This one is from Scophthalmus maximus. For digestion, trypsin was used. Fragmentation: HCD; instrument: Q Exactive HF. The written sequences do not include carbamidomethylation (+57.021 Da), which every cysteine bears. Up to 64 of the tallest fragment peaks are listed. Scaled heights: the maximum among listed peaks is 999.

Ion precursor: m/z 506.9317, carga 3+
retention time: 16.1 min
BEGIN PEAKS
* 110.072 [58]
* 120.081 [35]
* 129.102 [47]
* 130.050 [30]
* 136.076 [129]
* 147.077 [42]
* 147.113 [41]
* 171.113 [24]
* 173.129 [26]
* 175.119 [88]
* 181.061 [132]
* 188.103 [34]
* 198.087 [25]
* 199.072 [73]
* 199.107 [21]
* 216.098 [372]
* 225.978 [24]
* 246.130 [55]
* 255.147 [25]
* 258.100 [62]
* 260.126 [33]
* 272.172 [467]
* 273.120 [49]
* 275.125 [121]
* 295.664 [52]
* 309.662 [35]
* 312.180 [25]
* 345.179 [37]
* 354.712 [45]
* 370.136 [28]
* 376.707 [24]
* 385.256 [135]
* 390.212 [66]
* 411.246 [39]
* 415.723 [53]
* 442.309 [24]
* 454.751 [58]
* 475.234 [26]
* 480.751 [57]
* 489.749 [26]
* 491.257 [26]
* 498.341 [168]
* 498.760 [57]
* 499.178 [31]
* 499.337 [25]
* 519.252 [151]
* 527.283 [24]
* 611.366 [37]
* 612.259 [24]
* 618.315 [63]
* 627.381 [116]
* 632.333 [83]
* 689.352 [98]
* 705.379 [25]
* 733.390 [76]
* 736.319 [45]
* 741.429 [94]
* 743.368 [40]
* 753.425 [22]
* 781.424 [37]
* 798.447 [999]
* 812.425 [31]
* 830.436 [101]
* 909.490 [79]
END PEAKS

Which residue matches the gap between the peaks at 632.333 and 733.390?
The two peaks differ by 101.057; this matches threonine (T), residue mass 101.048.

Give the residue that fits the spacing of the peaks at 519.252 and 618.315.
Difference 99.063, in line with valine (V) (residue mass 99.068).

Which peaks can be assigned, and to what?
mz,ion
175.119,y1
390.212,y4
632.333,y6
733.390,y7
830.436,y8
415.723,y8^2
275.125,b2
519.252,b4
260.126,b4^2
618.315,b5
309.662,b5^2
689.352,b6
345.179,b6^2
812.425,y8-H2O
110.072,imm H
120.081,imm F

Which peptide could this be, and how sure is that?
HHPFVAPTLEGGTR, probability 99%
Further peaks fit a co-eluting peptide: SQGNELIPR [z=2] - b2 216.098, y2 272.172, b3 273.120, y3 385.256, y4 498.341, y5 627.381, y6 741.429, y7 798.447